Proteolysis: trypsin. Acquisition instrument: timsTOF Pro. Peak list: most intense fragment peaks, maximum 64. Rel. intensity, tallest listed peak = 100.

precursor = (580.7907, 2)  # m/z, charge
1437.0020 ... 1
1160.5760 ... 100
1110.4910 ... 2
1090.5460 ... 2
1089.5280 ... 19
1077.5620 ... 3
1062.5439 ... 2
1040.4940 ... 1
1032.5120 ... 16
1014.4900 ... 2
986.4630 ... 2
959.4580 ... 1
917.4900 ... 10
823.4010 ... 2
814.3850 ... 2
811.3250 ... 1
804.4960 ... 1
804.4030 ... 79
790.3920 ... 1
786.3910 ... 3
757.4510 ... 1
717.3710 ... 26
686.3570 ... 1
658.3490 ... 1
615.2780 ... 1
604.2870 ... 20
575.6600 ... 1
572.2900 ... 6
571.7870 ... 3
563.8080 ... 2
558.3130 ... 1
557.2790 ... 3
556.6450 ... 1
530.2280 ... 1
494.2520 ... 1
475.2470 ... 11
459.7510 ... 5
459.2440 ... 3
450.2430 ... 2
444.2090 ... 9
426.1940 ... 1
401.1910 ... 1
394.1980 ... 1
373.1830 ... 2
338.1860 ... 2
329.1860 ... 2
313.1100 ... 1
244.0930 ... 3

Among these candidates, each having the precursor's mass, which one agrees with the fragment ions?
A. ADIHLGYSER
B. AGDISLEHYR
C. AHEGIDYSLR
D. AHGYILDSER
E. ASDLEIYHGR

Option: B; peptide: AGDISLEHYR. How many b and y ions does each candidate match? 2 for A, 13 for B, 2 for C, 2 for D and 2 for E.

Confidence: confident, 99%
Interpreted peaks: 338.19 y2; 475.25 y3; 604.29 y4; 717.37 y5; 804.40 y6; 917.49 y7; 459.24 y7^2; 1032.51 y8; 1089.53 y9; 244.09 b3; 444.21 b5; 823.40 b8; 986.46 b9; 786.39 y6-18; 394.20 y6-17^2; 450.24 y7-18^2; 1014.49 y8-18; 426.19 b5-18; 571.79 p-18^2; 1160.58 p